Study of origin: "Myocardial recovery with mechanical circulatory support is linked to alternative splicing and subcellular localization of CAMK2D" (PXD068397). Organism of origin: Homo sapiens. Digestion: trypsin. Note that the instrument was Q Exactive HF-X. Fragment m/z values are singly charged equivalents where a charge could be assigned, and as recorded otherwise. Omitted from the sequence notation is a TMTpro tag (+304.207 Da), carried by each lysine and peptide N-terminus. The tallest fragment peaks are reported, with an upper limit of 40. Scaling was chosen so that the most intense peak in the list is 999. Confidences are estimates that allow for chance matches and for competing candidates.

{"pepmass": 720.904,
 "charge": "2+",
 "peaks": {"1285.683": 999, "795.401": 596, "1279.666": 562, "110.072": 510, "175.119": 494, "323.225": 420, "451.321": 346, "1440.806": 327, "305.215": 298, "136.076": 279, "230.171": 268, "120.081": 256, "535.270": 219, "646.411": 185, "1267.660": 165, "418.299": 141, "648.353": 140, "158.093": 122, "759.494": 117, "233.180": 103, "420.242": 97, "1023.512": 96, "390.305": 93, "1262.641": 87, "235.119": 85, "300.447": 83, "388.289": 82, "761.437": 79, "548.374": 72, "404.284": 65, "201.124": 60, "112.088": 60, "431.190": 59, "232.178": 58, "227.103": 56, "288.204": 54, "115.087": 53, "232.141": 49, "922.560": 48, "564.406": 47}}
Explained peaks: 175.119 y1, 795.401 y7, 1023.512 y9, 418.299 b1, 646.411 b3, 759.494 b4, 922.560 b5, 158.093 y1-NH3, 431.190 y4-NH3, 390.305 a1, 1440.806 prec, 112.088 imm R-NH3, 136.076 imm Y, 305.215 intact tag
Assignment: LLDLYASGER
Probability: 0.99
Mods: only the fixed ones
Molecular formula: C58[13C]7H106N14[15N]2O20
Calculated monoisotopic mass: 1439.7945 Da
Backbone bonds with an ion: 5 of 9
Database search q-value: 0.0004
Protein's organism: Homo sapiens
Observed mass: 1439.793 Da
Residues whose order the peaks leave open: L2-D3, A6-E9